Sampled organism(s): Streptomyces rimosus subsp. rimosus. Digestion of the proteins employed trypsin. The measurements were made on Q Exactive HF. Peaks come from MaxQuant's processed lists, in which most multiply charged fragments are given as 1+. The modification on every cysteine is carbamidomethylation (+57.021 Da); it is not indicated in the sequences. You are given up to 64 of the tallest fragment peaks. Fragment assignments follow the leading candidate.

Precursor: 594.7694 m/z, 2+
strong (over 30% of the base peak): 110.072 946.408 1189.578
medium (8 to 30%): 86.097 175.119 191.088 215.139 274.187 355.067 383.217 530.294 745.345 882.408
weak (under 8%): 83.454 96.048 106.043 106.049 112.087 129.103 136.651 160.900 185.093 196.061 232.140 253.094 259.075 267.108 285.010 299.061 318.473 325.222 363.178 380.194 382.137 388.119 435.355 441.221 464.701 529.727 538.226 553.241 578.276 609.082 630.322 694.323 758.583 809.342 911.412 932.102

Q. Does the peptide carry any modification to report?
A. Yes, it is modified: oxidation on M6.

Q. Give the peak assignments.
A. 175.12 = y1, 274.19 = y2, 694.32 = y6, 809.34 = y7, 946.41 = y8, 538.23 = y9(2+), 380.19 = b3, 630.32 = y6-64, 745.35 = y7-64, 882.41 = y8-64, 464.70 = y8-18(2+), 215.14 = a2, 382.14 = int EHD, 86.10 = Imm-L/I, 110.07 = Imm-H, 112.09 = Imm-R-17

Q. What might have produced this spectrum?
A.
1) IEHDSM[+15.9949]GEVR (99%)

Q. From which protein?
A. Fumarate hydratase class II (fumC, A0ABY3YZL9), residues 9 to 18.

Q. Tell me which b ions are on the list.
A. b3.

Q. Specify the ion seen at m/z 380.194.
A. m/z 380.194 is identified as b3, representing the first 3 residues (IEH), charge 1+.

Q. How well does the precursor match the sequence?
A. +0.1 ppm, based on a calculated m/z of 594.7693.